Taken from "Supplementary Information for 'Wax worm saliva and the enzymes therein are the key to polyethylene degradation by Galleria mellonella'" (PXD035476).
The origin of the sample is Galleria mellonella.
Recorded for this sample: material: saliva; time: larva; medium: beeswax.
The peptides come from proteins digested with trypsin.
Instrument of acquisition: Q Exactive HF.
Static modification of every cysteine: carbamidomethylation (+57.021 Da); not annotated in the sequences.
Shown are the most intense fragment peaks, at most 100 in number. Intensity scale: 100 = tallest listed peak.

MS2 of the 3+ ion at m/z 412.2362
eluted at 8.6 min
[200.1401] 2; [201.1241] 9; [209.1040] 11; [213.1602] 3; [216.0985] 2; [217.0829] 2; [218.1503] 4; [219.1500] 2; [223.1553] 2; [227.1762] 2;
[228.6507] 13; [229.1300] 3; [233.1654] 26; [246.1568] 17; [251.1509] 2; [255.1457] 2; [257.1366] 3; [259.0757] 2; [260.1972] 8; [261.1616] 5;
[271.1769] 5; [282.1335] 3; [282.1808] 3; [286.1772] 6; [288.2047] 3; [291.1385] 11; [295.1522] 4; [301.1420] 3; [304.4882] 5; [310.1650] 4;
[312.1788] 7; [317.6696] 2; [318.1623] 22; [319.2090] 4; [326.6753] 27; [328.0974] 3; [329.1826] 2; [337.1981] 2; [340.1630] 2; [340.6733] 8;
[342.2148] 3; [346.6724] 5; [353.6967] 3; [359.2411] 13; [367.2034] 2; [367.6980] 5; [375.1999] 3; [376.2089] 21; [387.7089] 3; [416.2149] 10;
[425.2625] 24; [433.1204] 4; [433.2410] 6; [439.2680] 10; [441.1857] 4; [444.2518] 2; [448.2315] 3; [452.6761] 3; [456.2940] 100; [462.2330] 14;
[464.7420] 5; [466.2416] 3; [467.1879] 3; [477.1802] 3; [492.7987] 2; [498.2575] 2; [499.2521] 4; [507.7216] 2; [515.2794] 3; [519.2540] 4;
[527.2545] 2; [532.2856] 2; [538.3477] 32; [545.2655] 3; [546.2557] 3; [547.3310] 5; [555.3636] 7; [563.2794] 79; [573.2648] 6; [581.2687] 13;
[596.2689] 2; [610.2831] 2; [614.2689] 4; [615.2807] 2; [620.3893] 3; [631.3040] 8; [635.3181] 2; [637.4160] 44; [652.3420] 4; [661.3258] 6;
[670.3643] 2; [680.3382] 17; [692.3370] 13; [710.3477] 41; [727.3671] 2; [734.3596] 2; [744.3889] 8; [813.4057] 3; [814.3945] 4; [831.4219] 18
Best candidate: HAKEDVVPALR, 99%
Modifications: none | Elemental formula: C54H91N17O16 | Monoisotopic mass: 1233.6830 Da | Bonds covered: 8 of 10 | Source protein: Aldo-keto reductase AKR2E4-like (LOC113514035, A0ABM3N0R4) | Location: 117-127 | Residues whose order the peaks leave open: H1-A2, L10-R11
Matched peaks:
209.1040  b2+
228.6507  y4++
271.1769  y2-NH3+
282.1335  b5-H2O++
282.1808  int(PAL)
288.2047  y2+
291.1385  b5++
319.2090  y6-NH3++
329.1826  int(AKE)
337.1981  b3+
340.6733  b6++
342.2148  y3-NH3+
359.2411  y3+
439.2680  y4-NH3+
448.2315  b4-H2O+
456.2940  y4+
466.2416  b4+
555.3636  y5+
581.2687  b5+
652.3420  a6+
680.3382  b6+